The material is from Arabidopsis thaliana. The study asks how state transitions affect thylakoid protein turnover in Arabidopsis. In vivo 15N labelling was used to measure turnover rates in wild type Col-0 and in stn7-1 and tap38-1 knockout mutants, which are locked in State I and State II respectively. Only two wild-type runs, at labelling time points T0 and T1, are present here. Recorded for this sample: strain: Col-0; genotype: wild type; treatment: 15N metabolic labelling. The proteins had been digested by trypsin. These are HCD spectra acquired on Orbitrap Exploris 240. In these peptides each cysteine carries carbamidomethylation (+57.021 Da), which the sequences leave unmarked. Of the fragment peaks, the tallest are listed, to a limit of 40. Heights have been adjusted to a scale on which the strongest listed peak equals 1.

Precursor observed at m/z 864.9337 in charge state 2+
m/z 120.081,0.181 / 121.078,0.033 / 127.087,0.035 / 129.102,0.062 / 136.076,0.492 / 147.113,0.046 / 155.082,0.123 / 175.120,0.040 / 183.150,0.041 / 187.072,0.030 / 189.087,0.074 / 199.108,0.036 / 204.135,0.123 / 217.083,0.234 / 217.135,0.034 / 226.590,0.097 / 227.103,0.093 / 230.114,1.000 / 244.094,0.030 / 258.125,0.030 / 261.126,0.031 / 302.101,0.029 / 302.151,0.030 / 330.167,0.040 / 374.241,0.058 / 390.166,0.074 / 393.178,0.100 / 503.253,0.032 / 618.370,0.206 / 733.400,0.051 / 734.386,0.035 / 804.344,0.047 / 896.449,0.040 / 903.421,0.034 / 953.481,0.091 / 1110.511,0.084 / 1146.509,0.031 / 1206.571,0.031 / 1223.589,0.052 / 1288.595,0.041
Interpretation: VAGNGPLGEAEDLLYPGG - fairly high
Calculated mass: 1727.8366 Da
Backbone bonds with an ion: 4 of 17
Precursor neutral mass: 1727.853 Da
Specificity: one end was not made by the enzyme
Annotated peaks:
127.087 → internal GP-CO
136.076 → imm. Y
155.082 → internal GP
187.072 → internal GE
230.114 → y(3)
261.126 → internal YP
393.178 → y(4)
1110.511 → b(12)
1206.571 → b(13)-NH3
1223.589 → b(13)